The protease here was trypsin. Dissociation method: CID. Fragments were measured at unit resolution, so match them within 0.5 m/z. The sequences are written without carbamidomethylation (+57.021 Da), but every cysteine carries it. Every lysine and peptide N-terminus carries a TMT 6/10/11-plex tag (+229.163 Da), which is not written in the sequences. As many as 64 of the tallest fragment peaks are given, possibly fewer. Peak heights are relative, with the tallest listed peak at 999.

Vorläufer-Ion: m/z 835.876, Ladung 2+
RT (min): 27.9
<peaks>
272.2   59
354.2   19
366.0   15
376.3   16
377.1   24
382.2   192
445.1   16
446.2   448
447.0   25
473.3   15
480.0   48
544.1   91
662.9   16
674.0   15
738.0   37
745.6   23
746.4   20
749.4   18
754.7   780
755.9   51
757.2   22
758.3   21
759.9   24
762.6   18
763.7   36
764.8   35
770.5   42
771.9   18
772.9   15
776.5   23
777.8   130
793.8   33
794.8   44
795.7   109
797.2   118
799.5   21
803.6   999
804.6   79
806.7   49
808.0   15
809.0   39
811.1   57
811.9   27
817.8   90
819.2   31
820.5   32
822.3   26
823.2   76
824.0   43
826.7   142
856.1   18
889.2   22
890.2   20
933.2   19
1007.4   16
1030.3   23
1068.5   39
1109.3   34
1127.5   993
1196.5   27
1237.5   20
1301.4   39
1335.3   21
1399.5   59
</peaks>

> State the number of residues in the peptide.
12 residues.

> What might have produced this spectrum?
M(ox)S(ph)PPPSSFNEPR
Estimated probability: 98%
Alternatives: nothing close

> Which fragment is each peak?
mz,ion
272.2,y(2)
377.1,b(1)
446.2,b(2)-H3PO4
447.0,b(2)-H3PO4 13C
544.1,b(2)
826.7,prec-H2O++
1030.3,y(9)
1127.5,y(10)
1196.5,y(11)-H3PO4
1301.4,b(10)-H3PO4
1399.5,b(10)

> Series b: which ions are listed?
b1, b2 and b10.

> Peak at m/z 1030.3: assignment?
What appears at m/z 1030.3 is y(9), namely the last 9 residues (PPSSFNEPR), charge 1+.

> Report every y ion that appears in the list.
y2, y9 and y10.